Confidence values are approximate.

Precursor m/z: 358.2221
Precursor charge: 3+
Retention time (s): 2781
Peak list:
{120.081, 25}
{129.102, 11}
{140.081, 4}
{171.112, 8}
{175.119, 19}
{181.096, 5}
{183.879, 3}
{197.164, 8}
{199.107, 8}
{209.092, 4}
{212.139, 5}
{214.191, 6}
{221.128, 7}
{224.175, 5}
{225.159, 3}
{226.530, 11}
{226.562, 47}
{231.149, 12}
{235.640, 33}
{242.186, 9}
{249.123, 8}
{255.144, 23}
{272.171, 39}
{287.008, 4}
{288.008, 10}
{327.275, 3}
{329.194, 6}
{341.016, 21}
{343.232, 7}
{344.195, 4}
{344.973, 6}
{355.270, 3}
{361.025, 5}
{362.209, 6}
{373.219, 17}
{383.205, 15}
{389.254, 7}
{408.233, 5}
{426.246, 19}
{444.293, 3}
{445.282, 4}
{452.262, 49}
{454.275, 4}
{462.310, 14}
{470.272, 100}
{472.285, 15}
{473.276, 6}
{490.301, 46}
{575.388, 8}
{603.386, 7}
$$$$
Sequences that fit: {"KLTFLPTPR": "confident, 99%"}
Mods: none
Calculated mass: 1071.6441 Da
Precursor error: +0.4 ppm
Share of listed intensity explained: 66%
Bonds covered: 7 of 8
Neutral mass: 1071.644 Da
Interpreted peaks:
F immonium: 120.081
internal-PT-28: 171.112
y1: 175.119
internal-PT-18: 181.096
internal-PT: 199.107
a2: 214.191
internal-TF-28: 221.128
b2-18: 224.175
b2-17: 225.159
y4(2+): 235.640
b2: 242.186
internal-TF: 249.123
y2-17: 255.144
y2: 272.171
b3: 343.232
internal-LTF-18: 344.195
internal-LTF: 362.209
y3: 373.219
y4-18: 452.262
a4: 462.310
y4: 470.272
b4-17: 473.276
b4: 490.301
a5: 575.388
b5: 603.386

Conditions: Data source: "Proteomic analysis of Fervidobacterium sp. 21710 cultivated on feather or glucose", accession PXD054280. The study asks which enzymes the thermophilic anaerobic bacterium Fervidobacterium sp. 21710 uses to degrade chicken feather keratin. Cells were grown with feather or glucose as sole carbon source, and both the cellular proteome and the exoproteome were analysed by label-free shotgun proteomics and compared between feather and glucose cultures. Conditions of this sample: organism: Fervidobacterium sp; strain: DSM 21710; genome: CP126500. The enzyme used for digestion was trypsin. Instrument = Orbitrap Exploris 480.